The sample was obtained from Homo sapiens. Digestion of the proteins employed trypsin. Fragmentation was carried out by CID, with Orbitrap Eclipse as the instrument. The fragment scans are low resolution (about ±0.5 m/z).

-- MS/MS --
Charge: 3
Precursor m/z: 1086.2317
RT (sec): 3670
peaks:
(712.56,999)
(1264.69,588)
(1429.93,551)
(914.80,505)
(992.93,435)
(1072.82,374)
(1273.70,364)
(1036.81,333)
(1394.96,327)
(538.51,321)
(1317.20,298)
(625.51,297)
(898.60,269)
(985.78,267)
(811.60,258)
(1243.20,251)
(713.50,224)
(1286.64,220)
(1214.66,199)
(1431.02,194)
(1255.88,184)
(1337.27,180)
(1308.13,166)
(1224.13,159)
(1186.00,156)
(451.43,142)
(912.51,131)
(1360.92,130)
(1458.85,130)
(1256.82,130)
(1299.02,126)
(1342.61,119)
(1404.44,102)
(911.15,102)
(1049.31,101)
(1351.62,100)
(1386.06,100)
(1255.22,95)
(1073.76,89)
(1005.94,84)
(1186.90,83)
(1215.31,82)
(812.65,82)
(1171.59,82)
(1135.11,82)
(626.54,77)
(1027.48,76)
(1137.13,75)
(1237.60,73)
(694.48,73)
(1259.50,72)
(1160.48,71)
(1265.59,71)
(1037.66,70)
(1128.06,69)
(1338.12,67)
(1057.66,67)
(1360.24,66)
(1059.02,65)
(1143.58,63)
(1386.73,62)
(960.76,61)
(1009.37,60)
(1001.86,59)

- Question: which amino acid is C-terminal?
  K, lysine.

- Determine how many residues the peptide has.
  Residues: 30.

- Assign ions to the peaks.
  {"451.43": "y1 +K[TMTpro]", "538.51": "y2 +S", "625.51": "y3 +S", "712.56": "y4 +S", "811.60": "y5 +V", "898.60": "y6 +S", "985.78": "y7 +S", "1072.82": "y8 +S", "914.80": "y16++", "992.93": "y17++ +R", "1049.31": "y18++ +L", "1135.11": "y20++ +TA", "1286.64": "y24++", "1005.94": "y28+++", "1429.93": "b14", "1036.81": "b21++", "1360.24": "b28++", "1143.58": "b12-NH3", "1255.88": "b13-H2O", "1186.00": "y21++ or y9", "626.54": "y3 isotope", "713.50": "y4 isotope", "812.65": "y5 isotope", "1073.76": "y8 isotope", "1431.02": "b14 isotope"}

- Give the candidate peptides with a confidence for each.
  IEVQDTSGGTTALRPSASTQALSSSVSSSK[TMTpro] [very high, 99%]

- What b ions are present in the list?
  b14, b21 and b28.

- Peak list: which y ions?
  y1, y2, y3, y4, y5, y6, y7, y8, y16, y17, y18, y20, y24 and y28.

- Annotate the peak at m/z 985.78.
  Ion y7 is the peak at m/z 985.78: the last 7 residues (SSVSSSK), charge 1+.

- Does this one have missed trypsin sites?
  Missed sites: 0.